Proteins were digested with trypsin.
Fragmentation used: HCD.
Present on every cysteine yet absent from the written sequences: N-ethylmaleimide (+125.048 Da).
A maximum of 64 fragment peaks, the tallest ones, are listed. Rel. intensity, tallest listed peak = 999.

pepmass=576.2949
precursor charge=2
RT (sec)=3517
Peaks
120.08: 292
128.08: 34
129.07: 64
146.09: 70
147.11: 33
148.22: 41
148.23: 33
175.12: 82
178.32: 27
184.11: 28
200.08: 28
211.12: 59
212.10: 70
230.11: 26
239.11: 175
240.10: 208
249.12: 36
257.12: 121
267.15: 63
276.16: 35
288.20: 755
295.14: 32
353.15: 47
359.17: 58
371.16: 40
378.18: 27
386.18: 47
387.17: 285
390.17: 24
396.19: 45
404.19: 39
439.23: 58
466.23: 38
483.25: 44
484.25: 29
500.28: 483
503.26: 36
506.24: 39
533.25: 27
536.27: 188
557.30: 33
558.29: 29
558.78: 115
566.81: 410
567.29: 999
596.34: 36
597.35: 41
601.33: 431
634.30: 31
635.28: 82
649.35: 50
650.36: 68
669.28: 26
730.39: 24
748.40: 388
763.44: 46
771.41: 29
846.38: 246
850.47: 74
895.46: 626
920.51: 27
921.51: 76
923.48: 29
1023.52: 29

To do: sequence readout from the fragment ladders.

Converting the precursor at m/z 576.2949 (2+) to neutral mass gives 1150.575 Da.

Starting from water plus a proton (19.018), the y series reads from the C-terminus:
y1 175.12: +156.10 = R
y2 288.20: +113.08 = L/I
y4 500.28: +212.08 = a gap that could be D + P
y5 601.33: +101.05 = T
y6 748.40: +147.07 = F
y7 895.46: +147.06 = F
y8 1023.52: +128.06 = Q
Delta (MH+ - last y): 128.06 = Q

b ions: N-terminus first, starting mass one proton (1.007):
b2 257.12: +256.11 = maybe Q + Q
b3 404.19: +147.07 = F

Combined: QQFFT(212.08 Da)LR. These steps give only the mass of each gap. Read L as L or I.

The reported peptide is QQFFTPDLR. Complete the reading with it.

PD weighs 212.080, for the gap of 212.08.
The whole peptide comes to 1150.577 Da, against 1150.575 measured.

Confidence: 99%
Identified fragments:
F immonium: 120.08
y1: 175.12
b2-H2O: 239.11
b2-NH3: 240.10
int. FT: 249.12
b2: 257.12
int. FF-CO: 267.15
y2: 288.20
int. FF: 295.14
int. FFT-H2O: 378.18
b3-H2O: 386.18
b3-NH3: 387.17
int. FFT: 396.19
b3: 404.19
y7-H2O++: 439.23
y4-NH3: 483.25
y4: 500.28
y8-H2O++: 503.26
b4-H2O: 533.25
parent-H2O++: 567.29
y5: 601.33
b5-H2O: 634.30
b5-NH3: 635.28
y6-H2O: 730.39
y6: 748.40
b7-H2O: 846.38
y7: 895.46
y8: 1023.52